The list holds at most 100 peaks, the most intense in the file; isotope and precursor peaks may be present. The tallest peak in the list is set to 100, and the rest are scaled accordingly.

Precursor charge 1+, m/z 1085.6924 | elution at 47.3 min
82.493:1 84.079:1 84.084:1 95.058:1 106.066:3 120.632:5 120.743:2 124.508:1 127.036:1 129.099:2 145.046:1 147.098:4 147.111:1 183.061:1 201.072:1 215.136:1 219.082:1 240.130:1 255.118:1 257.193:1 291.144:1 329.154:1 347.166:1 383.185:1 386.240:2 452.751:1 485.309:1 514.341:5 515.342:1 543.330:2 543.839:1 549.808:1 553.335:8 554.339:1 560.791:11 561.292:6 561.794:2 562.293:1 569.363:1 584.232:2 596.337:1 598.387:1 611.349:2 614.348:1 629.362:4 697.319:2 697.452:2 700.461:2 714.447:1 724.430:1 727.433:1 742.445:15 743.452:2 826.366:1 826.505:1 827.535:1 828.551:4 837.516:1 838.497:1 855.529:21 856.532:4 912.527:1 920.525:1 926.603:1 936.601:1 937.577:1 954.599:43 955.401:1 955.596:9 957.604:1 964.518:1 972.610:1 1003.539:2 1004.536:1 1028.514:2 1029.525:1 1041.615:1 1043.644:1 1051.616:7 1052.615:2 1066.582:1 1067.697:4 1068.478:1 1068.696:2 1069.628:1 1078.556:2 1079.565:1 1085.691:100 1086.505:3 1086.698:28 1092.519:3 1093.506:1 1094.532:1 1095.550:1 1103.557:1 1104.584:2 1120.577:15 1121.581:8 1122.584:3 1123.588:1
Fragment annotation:
m/z 386.240: b(3)
m/z 485.309: KKDI internal
m/z 611.349: b(5)-H2O
m/z 629.362: b(5)
m/z 700.461: y(6)
m/z 714.447: a(6)
m/z 724.430: b(6)-H2O
m/z 742.445: b(6)
m/z 743.452: b(6) isotope
m/z 827.535: a(7)
m/z 828.551: y(7)
m/z 837.516: b(7)-H2O
m/z 838.497: b(7)-NH3
m/z 855.529: b(7)
m/z 856.532: b(7) isotope
m/z 926.603: a(8)
m/z 937.577: b(8)-NH3
m/z 954.599: b(8)
m/z 955.596: b(8) isotope
m/z 957.604: y(8)
m/z 1085.691: p
m/z 1086.698: p isotope
Suggested sequence: KEKKDILVL
Match confidence: 0.99
Modifications: none; Elemental formula: C50H92N12O14; Intensity explained: 61%; Backbone bonds with an ion: 7 of 8; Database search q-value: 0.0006; Protein match: LIX1-like protein (LIX1L, Q8IVB5); Protein positions: 316-324; Protein's organism: Homo sapiens; Observed mass: 1084.685 Da; Stretches of unproven order: K4-D5

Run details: Sample from Homo sapiens. Conditions of this sample: strain: HMy2.C1R transfected with HLA-B*40:02; material: B lymphoblastoid cells; extract: HLA class I-bound peptides (W6/32 immunoaffinity, acid elution). Which protease was used? None; the peptides were measured undigested. Instrument: Q Exactive (fragmentation by HCD).